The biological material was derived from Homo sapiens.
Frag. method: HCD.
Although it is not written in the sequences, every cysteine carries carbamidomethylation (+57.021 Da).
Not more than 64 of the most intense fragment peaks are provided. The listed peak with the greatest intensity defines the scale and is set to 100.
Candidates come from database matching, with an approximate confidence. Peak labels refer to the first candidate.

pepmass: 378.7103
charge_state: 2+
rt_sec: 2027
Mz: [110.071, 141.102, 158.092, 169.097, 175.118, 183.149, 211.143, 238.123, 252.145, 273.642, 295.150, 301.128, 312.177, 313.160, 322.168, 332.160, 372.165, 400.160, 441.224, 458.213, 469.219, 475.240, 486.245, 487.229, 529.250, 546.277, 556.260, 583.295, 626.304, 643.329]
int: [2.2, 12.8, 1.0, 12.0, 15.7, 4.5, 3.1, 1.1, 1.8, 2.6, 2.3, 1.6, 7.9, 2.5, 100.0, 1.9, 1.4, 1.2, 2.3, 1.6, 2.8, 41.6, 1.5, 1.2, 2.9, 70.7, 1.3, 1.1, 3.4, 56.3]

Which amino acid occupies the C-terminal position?
Arginine, written R.

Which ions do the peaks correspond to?
322.168 y5++, 546.277 y4, 643.329 y5, 475.240 y3, 175.118 y1, 141.102 PA-CO internal, 169.097 PA internal, 312.177 y2, 183.149 a2, 626.304 y5-NH3, 211.143 b2, 529.250 y4-NH3, 469.219 PAYH internal, 273.642 y4++, 295.150 y2-NH3, 110.071 imm. H, 332.160 PAY internal, 301.128 YH internal, 458.213 y3-NH3, 372.165 AYH internal, 158.092 y1-NH3

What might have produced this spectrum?
IPAYHR (confidence 99%)

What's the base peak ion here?
It is y5++ at m/z 322.168: the last 5 residues (PAYHR), charge 2+.